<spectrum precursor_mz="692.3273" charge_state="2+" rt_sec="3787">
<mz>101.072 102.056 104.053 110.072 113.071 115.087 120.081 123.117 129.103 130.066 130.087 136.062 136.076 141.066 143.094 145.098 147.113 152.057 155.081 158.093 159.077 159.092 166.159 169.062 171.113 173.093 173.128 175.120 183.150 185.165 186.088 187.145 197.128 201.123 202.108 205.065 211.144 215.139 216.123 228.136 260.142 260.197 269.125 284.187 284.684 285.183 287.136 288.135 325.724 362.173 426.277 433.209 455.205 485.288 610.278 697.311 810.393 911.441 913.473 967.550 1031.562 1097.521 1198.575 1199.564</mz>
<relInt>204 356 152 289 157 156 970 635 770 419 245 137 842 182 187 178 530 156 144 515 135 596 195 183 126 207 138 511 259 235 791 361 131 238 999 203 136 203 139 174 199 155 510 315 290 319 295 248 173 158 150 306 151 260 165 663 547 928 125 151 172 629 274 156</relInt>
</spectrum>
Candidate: NATWTLSNFC[+71.0371]R
Certainty: likely
Precursor neutral mass: 1382.640 Da
Marked peaks:
imm(F)	120.081
a2	158.093
imm(W)	159.092
b2-NH3	169.062
y1	175.120
b2	186.088
b3-H2O	269.125
b3	287.136
b4-H2O	455.205
y4	610.278
y5	697.311
y6	810.393
y7	911.441
y8	1097.521
y9	1198.575

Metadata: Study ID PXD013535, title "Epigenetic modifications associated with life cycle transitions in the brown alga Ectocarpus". The origin of the sample is Ectocarpus siliculosus. The enzyme used for digestion was trypsin. Spectra were recorded on Q Exactive HF-X using HCD fragmentation.